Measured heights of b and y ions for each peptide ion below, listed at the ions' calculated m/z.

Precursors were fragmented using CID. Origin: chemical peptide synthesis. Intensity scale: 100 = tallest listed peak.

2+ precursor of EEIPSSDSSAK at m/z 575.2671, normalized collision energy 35
259.092  10 <b2>
372.177  13 <b3>
389.682  80 <y8^2>
392.214  3 <y4>
446.225  8 <y9^2>
507.241  2 <y5>
594.273  2 <y6>
681.305  5 <y7>
778.358  100 <y8>
891.442  6 <y9>

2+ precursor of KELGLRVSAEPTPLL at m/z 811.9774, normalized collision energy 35
245.186  1 <y2>
342.239  38 <y3>
371.229  2 <b3>
443.286  3 <y4>
540.339  21 <y5>
541.334  10 <b5>
542.311  5 <b10^2>
590.838  4 <b11^2>
641.362  9 <b12^2>
669.382  6 <y6>
683.409  1 <y13^2>
689.888  7 <b13^2>
697.436  8 <b6>
740.419  2 <y7>
746.430  100 <b14^2>
747.930  24 <y14^2>
796.504  6 <b7>
827.451  2 <y8>
883.536  5 <b8>
926.519  4 <y9>
954.573  15 <b9>
1082.620  6 <y10>
1083.616  77 <b10>
1180.668  3 <b11>
1195.704  1 <y11>
1252.726  4 <y12>
1281.716  34 <b12>
1365.810  7 <y13>
1494.853  4 <y14>

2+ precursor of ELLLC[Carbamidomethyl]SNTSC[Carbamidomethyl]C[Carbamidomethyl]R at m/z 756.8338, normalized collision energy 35
243.134  7 <b2>
335.150  9 <y2>
356.218  30 <b3>
399.155  3 <y6^2>
442.671  3 <y7^2>
469.302  14 <b4>
495.180  29 <y3>
522.686  12 <y8^2>
579.228  23 <y9^2>
582.212  37 <y4>
629.333  11 <b5>
635.771  44 <y10^2>
683.260  25 <y5>
692.312  7 <y11^2>
716.365  7 <b6>
797.303  22 <y6>
830.408  4 <b7>
884.335  69 <y7>
931.455  8 <b8>
1018.487  5 <b9>
1044.366  100 <y8>
1157.450  37 <y9>
1178.518  2 <b10>
1270.534  7 <y10>
1338.549  2 <b11>

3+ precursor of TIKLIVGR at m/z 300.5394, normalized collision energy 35
166.108  30 <y3^2>
175.119  4 <y1>
215.139  18 <b2>
222.650  7 <y4^2>
228.663  1 <b4^2>
232.140  68 <y2>
279.192  1 <y5^2>
285.205  23 <b5^2>
331.209  100 <y3>
334.739  28 <b6^2>
343.234  62 <b3>
399.782  19 <y7^2>
444.293  3 <y4>
456.318  9 <b4>
569.402  14 <b5>

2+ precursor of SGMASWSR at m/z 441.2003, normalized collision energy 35
145.061  2 <b2>
175.119  4 <y1>
262.151  12 <y2>
276.101  29 <b3>
347.138  31 <b4>
369.174  49 <y6^2>
397.684  6 <y7^2>
434.170  9 <b5>
448.230  30 <y3>
535.262  88 <y4>
606.299  100 <y5>
620.250  4 <b6>
707.282  2 <b7>
737.340  11 <y6>
794.361  2 <y7>

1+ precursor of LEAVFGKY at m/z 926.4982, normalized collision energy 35
310.176  15 <y2>
314.171  23 <b3>
367.198  31 <y3>
413.239  18 <b4>
514.266  100 <y4>
560.308  36 <b5>
613.334  26 <y5>
617.329  40 <b6>
684.372  96 <y6>
745.424  100 <b7>
813.414  8 <y7>

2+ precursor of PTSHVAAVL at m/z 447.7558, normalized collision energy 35
132.102  5 <y1>
231.170  11 <y2>
297.156  5 <b6^2>
302.207  2 <y3>
332.674  55 <b7^2>
373.245  20 <y4>
382.208  100 <b8^2>
423.199  4 <b4>
472.313  1 <y5>
522.267  11 <b5>
593.304  11 <b6>
664.341  37 <b7>
696.404  2 <y7>
763.410  38 <b8>

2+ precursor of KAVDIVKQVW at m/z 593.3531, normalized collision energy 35
200.139  5 <b2>
205.097  14 <y1>
264.163  2 <b5^2>
299.208  8 <b3>
304.166  15 <y2>
377.745  2 <b7^2>
414.235  29 <b4>
432.224  4 <y3>
441.774  10 <b8^2>
491.308  100 <b9^2>
527.319  27 <b5>
560.319  21 <y4>
626.387  55 <b6>
659.388  23 <y5>
754.482  30 <b7>
772.472  22 <y6>
882.541  20 <b8>
887.499  16 <y7>
981.609  32 <b9>
986.567  16 <y8>
1057.604  19 <y9>